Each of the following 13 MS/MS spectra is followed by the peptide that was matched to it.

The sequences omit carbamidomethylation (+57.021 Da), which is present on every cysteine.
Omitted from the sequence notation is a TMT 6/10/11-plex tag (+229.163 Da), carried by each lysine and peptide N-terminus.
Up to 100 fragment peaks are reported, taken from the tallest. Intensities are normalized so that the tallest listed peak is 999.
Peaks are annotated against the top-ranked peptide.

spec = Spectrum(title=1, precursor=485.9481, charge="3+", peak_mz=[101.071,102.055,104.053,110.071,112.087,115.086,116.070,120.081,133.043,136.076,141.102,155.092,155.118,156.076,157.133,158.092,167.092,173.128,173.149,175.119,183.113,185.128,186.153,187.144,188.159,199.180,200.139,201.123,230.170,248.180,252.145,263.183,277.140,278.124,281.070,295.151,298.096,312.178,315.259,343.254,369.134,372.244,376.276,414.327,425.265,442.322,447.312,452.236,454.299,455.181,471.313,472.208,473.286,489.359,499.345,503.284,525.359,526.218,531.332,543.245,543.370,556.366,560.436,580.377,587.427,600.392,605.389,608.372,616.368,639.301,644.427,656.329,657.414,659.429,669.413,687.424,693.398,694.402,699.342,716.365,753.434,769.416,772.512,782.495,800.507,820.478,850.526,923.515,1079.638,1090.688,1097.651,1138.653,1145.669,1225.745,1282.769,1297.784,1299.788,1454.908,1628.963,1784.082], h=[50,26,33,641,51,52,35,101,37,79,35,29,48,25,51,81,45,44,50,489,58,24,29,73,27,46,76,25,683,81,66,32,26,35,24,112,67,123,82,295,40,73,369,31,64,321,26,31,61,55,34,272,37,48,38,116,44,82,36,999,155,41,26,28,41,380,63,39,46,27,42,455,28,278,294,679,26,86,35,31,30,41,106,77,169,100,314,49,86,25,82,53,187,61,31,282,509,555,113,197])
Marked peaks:
- 175.119: y1 +R
- 312.178: y2 +H
- 472.208: y3 +C
- 543.245: y4 +A
- 656.329: y5 +I
- 769.416: y6 +L
- 343.254: b1 +L
- 442.322: b2 +V
- 543.370: b3 +T
- 600.392: b4 +G
- 687.424: b5 +S
- 800.507: b6 +L
- 158.092: y1-17
- 295.151: y2-17
- 455.181: y3-17
- 526.218: y4-17
- 639.301: y5-17
- 525.359: b3-18
- 669.413: b5-18
- 782.495: b6-18
- 315.259: a1
- 414.327: a2
- 659.429: a5
- 772.512: a6
- 157.133: internal IA-28
- 173.128: internal VT-28
- 183.113: internal VT-18
- 185.128: internal IA
- 201.123: internal VT
- 298.096: internal CH
- 369.134: internal ACH
- 110.071: imm H
- 112.087: imm R-17
- 133.043: imm C(cam)
- 230.170: cleaved tag
Possible peptides:
#1 LVTGSLIACHR: 99%
Modifications: only the fixed ones
Molecular formula: C60[13C]4H111N18[15N]O17S
Error: -0.4 ppm
Bonds covered: 10 of 10

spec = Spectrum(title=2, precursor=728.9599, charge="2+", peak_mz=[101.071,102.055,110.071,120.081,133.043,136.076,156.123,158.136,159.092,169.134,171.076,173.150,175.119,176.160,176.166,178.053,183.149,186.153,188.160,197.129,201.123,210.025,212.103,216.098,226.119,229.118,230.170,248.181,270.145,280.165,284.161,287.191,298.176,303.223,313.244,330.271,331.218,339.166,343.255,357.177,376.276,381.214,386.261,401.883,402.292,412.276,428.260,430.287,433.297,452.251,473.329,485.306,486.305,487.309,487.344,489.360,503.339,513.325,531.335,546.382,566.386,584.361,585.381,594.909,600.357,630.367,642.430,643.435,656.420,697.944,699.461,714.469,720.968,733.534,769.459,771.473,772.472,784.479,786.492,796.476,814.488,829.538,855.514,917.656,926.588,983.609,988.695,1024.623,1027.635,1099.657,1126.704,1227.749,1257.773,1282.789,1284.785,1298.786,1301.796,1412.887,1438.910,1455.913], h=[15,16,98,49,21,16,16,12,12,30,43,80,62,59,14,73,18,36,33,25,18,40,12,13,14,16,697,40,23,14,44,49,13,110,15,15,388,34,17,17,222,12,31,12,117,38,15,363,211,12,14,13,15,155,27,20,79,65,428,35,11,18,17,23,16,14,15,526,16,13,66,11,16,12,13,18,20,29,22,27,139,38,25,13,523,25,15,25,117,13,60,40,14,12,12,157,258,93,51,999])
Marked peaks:
- 376.276: y1 +K
- 433.297: y2 +G
- 546.382: y3 +L
- 643.435: y4 +P
- 829.538: y6 +VS
- 926.588: y7 +P
- 1027.635: y8 +T
- 1126.704: y9 +V
- 331.218: b1 +T
- 430.287: b2 +V
- 531.335: b3 +T
- 814.488: b6 +PVS
- 1024.623: b8 +PL
- 412.276: b2-18
- 513.325: b3-18
- 796.476: b6-18
- 303.223: a1
- 402.292: a2
- 503.339: a3
- 786.492: a6
- 169.134: internal PV-28
- 197.129: internal PV
- 201.123: internal VT
- 280.165: internal VTP-18
- 284.161: internal PVS
- 298.176: internal VTP
- 381.214: internal PVSP
- 230.170: cleaved tag
Possible peptides:
#1 TVTPVSPLGK: 99%
Modifications: only the fixed ones
Molecular formula: C61[13C]8H119N13[15N]2O18
Error: -1.0 ppm
Bonds covered: 8 of 9

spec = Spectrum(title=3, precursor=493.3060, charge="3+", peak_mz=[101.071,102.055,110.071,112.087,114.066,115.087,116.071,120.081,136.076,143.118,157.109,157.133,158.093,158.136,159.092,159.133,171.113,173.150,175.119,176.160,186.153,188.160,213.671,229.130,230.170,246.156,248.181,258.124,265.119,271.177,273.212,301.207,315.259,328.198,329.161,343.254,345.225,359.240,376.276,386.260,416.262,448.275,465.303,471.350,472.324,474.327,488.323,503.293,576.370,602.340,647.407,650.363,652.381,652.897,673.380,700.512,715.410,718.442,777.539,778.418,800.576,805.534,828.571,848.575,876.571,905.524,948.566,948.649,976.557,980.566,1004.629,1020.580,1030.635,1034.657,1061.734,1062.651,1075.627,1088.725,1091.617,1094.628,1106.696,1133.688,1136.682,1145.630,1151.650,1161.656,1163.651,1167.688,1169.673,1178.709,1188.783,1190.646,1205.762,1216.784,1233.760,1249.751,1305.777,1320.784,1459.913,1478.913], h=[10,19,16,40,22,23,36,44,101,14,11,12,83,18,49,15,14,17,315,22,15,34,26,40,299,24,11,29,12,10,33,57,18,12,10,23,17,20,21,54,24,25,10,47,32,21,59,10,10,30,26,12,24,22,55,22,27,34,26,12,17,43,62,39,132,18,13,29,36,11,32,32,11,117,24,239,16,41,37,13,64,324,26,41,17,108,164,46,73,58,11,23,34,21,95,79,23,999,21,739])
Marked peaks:
- 175.119: y1 +R
- 246.156: y2 +A
- 345.225: y3 +V
- 416.262: y4 +A
- 602.340: y5 +W
- 673.380: y6 +A
- 1030.635: y7 +K
- 301.207: b1 +A
- 448.275: b2 +F
- 805.534: b3 +K
- 876.571: b4 +A
- 1062.651: b5 +W
- 1133.688: b6 +A
- 157.109: y1-18
- 158.093: y1-17
- 229.130: y2-17
- 328.198: y3-17
- 273.212: a1
- 777.539: a3
- 848.575: a4
- 1034.657: a5
- 329.161: internal AWA
- 576.370: internal FKA
- 112.087: imm R-17
- 120.081: imm F
- 159.092: imm W
- 230.170: cleaved tag
Possible peptides:
#1 AFKAWAVAR: 99%
Modifications: only the fixed ones
Molecular formula: C65[13C]8H114N16[15N]2O14
Error: -0.6 ppm
Bonds covered: 8 of 8

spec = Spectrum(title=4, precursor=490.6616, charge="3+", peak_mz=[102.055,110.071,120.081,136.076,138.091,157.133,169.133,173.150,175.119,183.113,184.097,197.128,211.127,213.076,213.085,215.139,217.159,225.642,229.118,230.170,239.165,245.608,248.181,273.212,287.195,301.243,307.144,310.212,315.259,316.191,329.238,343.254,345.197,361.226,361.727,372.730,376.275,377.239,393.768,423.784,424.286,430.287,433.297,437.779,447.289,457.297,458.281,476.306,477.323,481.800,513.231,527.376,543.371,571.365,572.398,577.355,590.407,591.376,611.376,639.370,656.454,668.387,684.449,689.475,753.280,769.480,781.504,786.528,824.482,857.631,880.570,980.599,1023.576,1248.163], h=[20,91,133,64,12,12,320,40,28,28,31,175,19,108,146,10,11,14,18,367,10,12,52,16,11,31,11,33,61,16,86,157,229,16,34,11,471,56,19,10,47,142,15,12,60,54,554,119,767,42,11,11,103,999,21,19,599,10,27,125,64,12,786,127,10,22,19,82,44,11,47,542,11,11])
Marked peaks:
- 376.275: y1 +K
- 477.323: y2 +T
- 239.165: y2^2
- 590.407: y3 +I
- 689.475: y4 +V
- 786.528: y5 +P
- 393.768: y5^2
- 345.197: b1 +D
- 458.281: b2 +I
- 571.365: b3 +L
- 684.449: b4 +L
- 781.504: b5 +P
- 880.570: b6 +V
- 572.398: y3-18
- 287.195: y3-17^2
- 430.287: a2
- 543.371: a3
- 656.454: a4
- 169.133: internal PV-28
- 197.128: internal PV
- 215.139: internal IT
- 310.212: internal LPV
- 230.170: cleaved tag
Possible peptides:
#1 DILLPVITK: 99%
Modifications: only the fixed ones
Molecular formula: C64[13C]8H126N12[15N]2O17
Error: -0.3 ppm
Bonds covered: 8 of 8

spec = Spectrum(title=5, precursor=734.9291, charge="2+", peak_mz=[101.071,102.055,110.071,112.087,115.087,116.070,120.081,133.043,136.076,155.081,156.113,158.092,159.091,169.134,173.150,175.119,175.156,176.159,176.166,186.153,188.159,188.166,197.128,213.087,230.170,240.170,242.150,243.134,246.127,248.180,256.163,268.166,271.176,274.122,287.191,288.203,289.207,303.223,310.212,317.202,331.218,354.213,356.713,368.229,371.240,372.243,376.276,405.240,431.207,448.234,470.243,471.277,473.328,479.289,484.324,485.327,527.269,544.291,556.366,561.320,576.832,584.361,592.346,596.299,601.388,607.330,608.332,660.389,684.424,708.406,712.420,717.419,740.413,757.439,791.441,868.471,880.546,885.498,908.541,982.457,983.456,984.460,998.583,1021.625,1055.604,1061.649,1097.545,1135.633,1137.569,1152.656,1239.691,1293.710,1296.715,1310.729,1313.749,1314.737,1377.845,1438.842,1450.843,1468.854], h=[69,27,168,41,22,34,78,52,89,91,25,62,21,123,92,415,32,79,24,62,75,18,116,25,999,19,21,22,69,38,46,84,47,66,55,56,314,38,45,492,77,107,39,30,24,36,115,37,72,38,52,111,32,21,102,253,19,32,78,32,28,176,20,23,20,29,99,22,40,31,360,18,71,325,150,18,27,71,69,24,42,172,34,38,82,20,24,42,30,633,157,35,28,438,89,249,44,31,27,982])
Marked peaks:
- 175.119: y1 +R
- 288.203: y2 +L
- 448.234: y3 +C
- 561.320: y4 +L
- 660.389: y5 +V
- 757.439: y6 +P
- 885.498: y7 +Q
- 998.583: y8 +L
- 1055.604: y9 +G
- 1152.656: y10 +P
- 576.832: y10^2
- 317.202: b1 +S
- 471.277: b3 +PG
- 584.361: b4 +L
- 712.420: b5 +Q
- 908.541: b7 +PV
- 1021.625: b8 +L
- 158.092: y1-17
- 271.176: y2-17
- 431.207: y3-17
- 544.291: y4-17
- 740.413: y6-17
- 868.471: y7-17
- 1135.633: y10-17
- 289.207: a1
- 556.366: a4
- 684.424: a5
- 880.546: a7
- 1468.854: p
- 268.166: internal PGL
- 310.212: internal PVL
- 470.243: internal PVLC
- 592.346: internal PGLQPV
- 101.071: imm Q
- 112.087: imm R-17
- 133.043: imm C(cam)
- 230.170: cleaved tag
Possible peptides:
#1 SPGLQPVLCLR: 99%
Modifications: only the fixed ones
Molecular formula: C62[13C]4H114N17[15N]O17S
Error: +0.1 ppm
Bonds covered: 10 of 10

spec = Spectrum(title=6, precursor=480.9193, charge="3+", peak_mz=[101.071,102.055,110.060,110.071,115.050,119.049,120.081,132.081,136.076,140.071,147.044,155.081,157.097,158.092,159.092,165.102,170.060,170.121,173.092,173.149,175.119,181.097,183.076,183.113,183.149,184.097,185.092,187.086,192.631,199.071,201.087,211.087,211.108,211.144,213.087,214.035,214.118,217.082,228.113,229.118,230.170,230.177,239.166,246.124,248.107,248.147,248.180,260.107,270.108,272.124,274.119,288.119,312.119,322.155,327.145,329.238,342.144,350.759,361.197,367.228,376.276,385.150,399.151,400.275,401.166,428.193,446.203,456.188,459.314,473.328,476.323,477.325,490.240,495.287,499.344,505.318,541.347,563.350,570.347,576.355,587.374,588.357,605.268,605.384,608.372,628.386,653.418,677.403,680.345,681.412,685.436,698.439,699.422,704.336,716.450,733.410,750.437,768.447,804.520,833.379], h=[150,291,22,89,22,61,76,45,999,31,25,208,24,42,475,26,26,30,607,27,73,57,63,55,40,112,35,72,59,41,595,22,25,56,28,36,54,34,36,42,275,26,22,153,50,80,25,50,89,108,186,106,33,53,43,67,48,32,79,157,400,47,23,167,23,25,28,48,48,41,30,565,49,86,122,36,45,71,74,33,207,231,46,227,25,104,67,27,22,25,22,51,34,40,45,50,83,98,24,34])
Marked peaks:
- 175.119: y1 +R
- 361.197: y2 +W
- 490.240: y3 +E
- 605.268: y4 +D
- 704.336: y5 +V
- 833.379: y6 +E
- 367.228: b1 +H
- 495.287: b2 +Q
- 248.147: b2^2
- 608.372: b3 +L
- 158.092: y1-17
- 101.071: imm Q
- 102.055: imm E
- 110.071: imm H
- 159.092: imm W
- 230.170: cleaved tag
Possible peptides:
#1 HQLEVDEWR: 90%
Modifications: only the fixed ones
Molecular formula: C61[13C]4H98N17[15N]O19
Error: +0.0 ppm
Bonds covered: 8 of 8

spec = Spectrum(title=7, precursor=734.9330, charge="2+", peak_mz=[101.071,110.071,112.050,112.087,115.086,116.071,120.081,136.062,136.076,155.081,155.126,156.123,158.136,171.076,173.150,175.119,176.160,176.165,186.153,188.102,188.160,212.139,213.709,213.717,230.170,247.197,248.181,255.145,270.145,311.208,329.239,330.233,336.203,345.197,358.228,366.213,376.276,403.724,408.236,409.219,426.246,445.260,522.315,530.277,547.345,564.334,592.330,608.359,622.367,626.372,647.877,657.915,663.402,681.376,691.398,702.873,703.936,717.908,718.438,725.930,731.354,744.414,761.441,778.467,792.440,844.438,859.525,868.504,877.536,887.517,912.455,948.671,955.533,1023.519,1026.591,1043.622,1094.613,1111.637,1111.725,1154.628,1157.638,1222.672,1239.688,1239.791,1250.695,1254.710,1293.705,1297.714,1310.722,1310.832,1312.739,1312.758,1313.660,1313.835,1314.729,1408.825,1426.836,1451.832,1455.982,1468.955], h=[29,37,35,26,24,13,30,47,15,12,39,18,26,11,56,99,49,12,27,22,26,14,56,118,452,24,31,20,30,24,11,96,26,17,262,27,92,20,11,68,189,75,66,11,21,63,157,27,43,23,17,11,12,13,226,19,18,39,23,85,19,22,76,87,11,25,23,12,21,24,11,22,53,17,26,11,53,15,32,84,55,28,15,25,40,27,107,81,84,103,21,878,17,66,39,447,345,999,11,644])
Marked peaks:
- 175.119: y1 +R
- 426.246: y4 +PGP
- 778.467: y7 +PVR
- 877.536: y8 +V
- 1111.637: y10 +SF
- 358.228: b1 +Q
- 445.260: b2 +S
- 592.330: b3 +F
- 691.398: b4 +V
- 887.517: b6 +PV
- 1043.622: b7 +R
- 522.315: b7^2
- 647.877: b10^2 +PGP
- 255.145: y2-17
- 408.236: y4-18
- 409.219: y4-17
- 761.441: y7-17
- 1094.613: y10-17
- 1026.591: b7-17
- 330.233: a1
- 564.334: a3
- 663.402: a4
- 859.525: a6
- 725.930: p-18^2
- 101.071: imm Q
- 112.087: imm R-17
- 120.081: imm F
- 230.170: cleaved tag
Possible peptides:
#1 QSFVPVRPGPR: 99%
Modifications: only the fixed ones
Molecular formula: C64[13C]4H110N19[15N]O16
Error: +0.1 ppm
Bonds covered: 7 of 10

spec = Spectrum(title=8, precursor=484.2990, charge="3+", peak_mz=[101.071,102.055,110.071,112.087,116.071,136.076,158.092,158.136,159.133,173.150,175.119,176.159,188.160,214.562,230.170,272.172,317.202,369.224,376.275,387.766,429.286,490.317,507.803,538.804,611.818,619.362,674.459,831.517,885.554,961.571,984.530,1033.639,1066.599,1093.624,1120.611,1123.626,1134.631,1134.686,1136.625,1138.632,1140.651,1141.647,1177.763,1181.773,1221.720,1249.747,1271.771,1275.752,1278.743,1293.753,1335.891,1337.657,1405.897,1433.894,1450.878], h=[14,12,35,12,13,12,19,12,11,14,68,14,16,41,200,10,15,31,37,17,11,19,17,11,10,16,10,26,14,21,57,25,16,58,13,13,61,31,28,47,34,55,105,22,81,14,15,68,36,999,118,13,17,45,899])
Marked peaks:
- 376.275: y1 +K
- 490.317: y2 +N
- 619.362: y3 +E
- 1033.639: y5 +GK
- 1134.686: y6 +T
- 317.202: b1 +S
- 961.571: b5
- 1450.878: p
- 102.055: imm E
- 230.170: cleaved tag
Possible peptides:
#1 STGKENK: 90%
Modifications: only the fixed ones
Molecular formula: C54[13C]12H114N13[15N]3O19
Error: -0.6 ppm
Bonds covered: 5 of 6

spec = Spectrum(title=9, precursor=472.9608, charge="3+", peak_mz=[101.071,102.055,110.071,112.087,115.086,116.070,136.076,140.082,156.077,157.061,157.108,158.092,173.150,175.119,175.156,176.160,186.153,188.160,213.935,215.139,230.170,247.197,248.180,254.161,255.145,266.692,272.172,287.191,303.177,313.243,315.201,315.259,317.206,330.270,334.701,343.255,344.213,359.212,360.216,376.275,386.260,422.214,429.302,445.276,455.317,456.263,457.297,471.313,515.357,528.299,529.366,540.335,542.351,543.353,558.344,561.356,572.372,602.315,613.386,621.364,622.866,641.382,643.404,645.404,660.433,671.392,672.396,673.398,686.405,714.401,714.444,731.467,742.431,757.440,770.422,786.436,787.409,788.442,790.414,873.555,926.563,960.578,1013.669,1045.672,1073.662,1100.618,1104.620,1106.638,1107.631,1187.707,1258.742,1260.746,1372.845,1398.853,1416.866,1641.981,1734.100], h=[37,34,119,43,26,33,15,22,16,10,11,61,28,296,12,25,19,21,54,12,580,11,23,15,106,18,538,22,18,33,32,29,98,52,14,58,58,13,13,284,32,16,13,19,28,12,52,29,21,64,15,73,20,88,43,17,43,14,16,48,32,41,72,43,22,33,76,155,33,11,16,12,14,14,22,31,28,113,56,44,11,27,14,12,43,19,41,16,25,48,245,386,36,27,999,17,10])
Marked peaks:
- 175.119: y1 +R
- 266.692: y2^2 +K
- 660.433: y4 +AG
- 731.467: y5 +A
- 960.578: y7 +TQ
- 1073.662: y8 +L
- 344.213: b1 +N
- 457.297: b2 +L
- 558.344: b3 +T
- 686.405: b4 +Q
- 757.440: b5 +A
- 157.108: y1-18
- 158.092: y1-17
- 572.372: y3-17
- 643.404: y4-17
- 714.444: y5-17
- 540.335: b3-18
- 429.302: a2
- 1416.866: p
- 101.071: imm Q
- 112.087: imm R-17
- 230.170: cleaved tag
Possible peptides:
#1 NLTQAAGKR: 90%
Modifications: only the fixed ones
Molecular formula: C55[13C]8H111N17[15N]2O17
Error: -0.6 ppm
Bonds covered: 7 of 8

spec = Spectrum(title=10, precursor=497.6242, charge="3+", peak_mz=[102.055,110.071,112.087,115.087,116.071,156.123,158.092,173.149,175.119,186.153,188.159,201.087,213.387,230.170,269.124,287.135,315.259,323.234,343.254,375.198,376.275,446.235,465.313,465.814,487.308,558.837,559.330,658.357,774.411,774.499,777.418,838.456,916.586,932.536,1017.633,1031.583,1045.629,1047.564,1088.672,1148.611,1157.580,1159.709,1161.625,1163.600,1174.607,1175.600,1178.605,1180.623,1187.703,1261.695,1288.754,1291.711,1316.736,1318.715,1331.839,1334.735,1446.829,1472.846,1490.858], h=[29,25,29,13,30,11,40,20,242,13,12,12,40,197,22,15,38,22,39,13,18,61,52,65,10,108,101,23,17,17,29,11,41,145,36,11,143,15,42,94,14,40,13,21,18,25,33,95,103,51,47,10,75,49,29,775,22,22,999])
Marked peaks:
- 175.119: y1 +R
- 375.198: y3 +AE
- 446.235: y4 +A
- 932.536: y6 +KE
- 1047.564: y7 +D
- 1148.611: y8 +T
- 343.254: b1 +I
- 559.330: b3 +TD
- 916.586: b4 +K
- 1045.629: b5 +E
- 558.837: b6^2 +A
- 1187.703: b7 +A
- 1316.736: b8 +E
- 158.092: y1-17
- 287.135: y2-17
- 315.259: a1
- 1017.633: a5
- 1159.709: a7
- 1288.754: a8
- 1490.858: p
- 102.055: imm E
- 112.087: imm R-17
- 230.170: cleaved tag
Possible peptides:
#1 ITDKEAAER: 99%
Modifications: only the fixed ones
Molecular formula: C58[13C]8H113N15[15N]2O21
Error: +0.1 ppm
Bonds covered: 8 of 8

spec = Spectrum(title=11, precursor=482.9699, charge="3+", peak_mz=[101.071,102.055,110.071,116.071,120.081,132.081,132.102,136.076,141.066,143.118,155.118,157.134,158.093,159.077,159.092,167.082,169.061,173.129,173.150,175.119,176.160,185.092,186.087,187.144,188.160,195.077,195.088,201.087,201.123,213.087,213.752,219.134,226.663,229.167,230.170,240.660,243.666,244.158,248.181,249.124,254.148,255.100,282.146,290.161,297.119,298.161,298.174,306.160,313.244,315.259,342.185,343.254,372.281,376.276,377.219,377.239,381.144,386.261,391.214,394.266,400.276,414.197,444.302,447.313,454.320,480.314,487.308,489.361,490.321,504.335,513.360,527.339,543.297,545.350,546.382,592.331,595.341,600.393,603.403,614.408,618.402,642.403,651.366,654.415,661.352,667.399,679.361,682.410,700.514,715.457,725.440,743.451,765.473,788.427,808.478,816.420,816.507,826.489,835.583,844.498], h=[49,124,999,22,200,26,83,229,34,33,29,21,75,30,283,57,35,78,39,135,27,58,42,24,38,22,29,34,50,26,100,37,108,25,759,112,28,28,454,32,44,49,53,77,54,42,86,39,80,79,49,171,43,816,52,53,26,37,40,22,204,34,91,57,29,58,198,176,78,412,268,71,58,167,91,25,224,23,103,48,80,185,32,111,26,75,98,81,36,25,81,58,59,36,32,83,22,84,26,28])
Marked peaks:
- 376.276: y1 +K
- 504.335: y2 +Q
- 603.403: y3 +V
- 400.276: b2 +GL
- 513.360: b3 +L
- 642.403: b4 +E
- 743.451: b5 +T
- 844.498: b6 +T
- 487.308: y2-17
- 244.158: y2-17^2
- 725.440: b5-18
- 826.489: b6-18
- 372.281: a2
- 614.408: a4
- 715.457: a5
- 816.507: a6
- 101.071: imm Q
- 102.055: imm E
- 230.170: cleaved tag
Possible peptides:
#1 GLLETTVQK: 98%
Modifications: only the fixed ones
Molecular formula: C59[13C]8H117N13[15N]2O19
Error: +1.3 ppm
Bonds covered: 7 of 8

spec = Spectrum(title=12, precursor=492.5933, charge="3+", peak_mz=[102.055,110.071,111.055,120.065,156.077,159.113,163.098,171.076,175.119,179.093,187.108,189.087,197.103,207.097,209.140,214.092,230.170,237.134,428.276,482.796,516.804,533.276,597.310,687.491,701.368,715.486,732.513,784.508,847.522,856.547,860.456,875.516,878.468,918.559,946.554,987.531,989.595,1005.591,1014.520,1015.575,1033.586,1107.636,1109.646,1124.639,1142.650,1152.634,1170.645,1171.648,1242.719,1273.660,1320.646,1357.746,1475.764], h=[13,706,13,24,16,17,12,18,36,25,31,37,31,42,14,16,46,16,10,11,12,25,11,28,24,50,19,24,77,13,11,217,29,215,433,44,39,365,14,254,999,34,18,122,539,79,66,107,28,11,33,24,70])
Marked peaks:
- 175.119: y1 +R
- 701.368: y6
- 533.276: b3 +SES
- 597.310: y5-17
- 1475.764: p
- 102.055: imm E
- 230.170: cleaved tag
Possible peptides:
#1 SESLESPRGER: 90%
Modifications: only the fixed ones
Molecular formula: C57[13C]4H103N18[15N]O23
Error: +0.1 ppm
Bonds covered: 3 of 10

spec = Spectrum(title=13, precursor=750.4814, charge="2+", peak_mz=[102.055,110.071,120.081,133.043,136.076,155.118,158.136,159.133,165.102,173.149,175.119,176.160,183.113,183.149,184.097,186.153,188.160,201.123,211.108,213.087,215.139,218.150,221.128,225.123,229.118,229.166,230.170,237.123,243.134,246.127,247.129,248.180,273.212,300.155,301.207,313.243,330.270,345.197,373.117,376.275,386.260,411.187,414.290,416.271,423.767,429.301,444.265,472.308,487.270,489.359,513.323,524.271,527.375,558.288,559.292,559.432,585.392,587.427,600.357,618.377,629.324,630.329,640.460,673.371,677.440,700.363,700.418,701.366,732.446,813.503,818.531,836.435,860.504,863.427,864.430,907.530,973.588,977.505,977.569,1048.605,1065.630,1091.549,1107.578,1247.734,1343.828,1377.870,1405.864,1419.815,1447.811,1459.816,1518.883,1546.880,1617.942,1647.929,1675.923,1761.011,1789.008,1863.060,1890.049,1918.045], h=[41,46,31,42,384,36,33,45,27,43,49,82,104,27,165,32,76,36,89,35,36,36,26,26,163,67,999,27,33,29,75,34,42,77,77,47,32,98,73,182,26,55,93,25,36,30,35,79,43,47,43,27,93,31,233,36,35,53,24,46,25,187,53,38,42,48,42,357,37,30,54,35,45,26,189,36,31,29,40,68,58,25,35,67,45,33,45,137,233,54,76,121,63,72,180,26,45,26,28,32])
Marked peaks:
- 376.275: y1 +K
- 618.377: y4 +GGQ
- 860.504: y6 +LE
- 973.588: y7 +I
- 301.207: b1 +A
- 414.290: b2 +L
- 527.375: b3 +L
- 640.460: b4 +I
- 273.212: a1
- 102.055: imm E
- 230.170: cleaved tag
Possible peptides:
#1 ALLILEGGQK: 90%
Modifications: only the fixed ones
Molecular formula: C63[13C]8H124N14[15N]2O18
Error: -0.4 ppm
Bonds covered: 6 of 9

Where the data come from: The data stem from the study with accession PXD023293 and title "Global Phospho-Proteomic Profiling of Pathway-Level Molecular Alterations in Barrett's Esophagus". This sample is of Homo sapiens origin. The proteins had been digested by trypsin. MS instrument: Q Exactive HF-X. Peaks come from MaxQuant's processed lists, in which most multiply charged fragments are given as 1+.